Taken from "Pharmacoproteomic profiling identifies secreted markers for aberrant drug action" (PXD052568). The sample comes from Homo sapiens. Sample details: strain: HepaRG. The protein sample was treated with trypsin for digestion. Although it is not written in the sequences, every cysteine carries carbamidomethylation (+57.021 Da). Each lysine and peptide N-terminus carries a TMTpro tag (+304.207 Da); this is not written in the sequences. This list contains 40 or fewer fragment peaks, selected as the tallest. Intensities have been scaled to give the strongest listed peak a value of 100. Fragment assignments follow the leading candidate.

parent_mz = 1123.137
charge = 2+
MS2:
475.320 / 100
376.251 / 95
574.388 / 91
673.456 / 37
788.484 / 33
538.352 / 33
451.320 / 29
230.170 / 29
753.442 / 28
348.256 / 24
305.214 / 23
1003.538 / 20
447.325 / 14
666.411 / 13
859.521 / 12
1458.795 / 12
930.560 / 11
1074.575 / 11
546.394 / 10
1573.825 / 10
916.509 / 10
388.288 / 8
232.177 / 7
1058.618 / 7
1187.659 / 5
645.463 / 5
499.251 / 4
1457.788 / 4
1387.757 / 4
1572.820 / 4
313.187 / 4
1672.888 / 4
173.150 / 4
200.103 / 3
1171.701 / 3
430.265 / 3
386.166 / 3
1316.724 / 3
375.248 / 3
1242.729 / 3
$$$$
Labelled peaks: 451.320 = y1, 538.352 = y2, 666.411 = y3, 753.442 = y4, 916.509 = y5, 1003.538 = y6, 1074.575 = y7, 1187.659 = y8, 1457.788 = y11, 1572.820 = y12, 376.251 = b1, 475.320 = b2, 574.388 = b3, 673.456 = b4, 788.484 = b5, 859.521 = b6, 930.560 = b7, 1058.618 = b8, 1171.701 = b9, 1242.729 = b10, 348.256 = a1, 447.325 = a2, 546.394 = a3, 645.463 = a4, 200.103 = AQ internal, 313.187 = AQL internal, 386.166 = N(deam)AAQ internal, 305.214 = cleaved tag
Candidate: AVVVN(deam)AAQLASYSQSK, probability 99%
Chemical formula: C87[13C]14H167N21[15N]4O31; Calculated monoisotopic mass: 2244.2611 Da; Intensity explained: 87%; Cleavages seen: 15 of 15; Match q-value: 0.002; Source protein: Mitochondrial 2-oxoglutarate/malate carrier protein (SLC25A11, Q02978); Location: 191-206; Measured neutral mass: 2244.259 Da; Residues the ladder does not order: none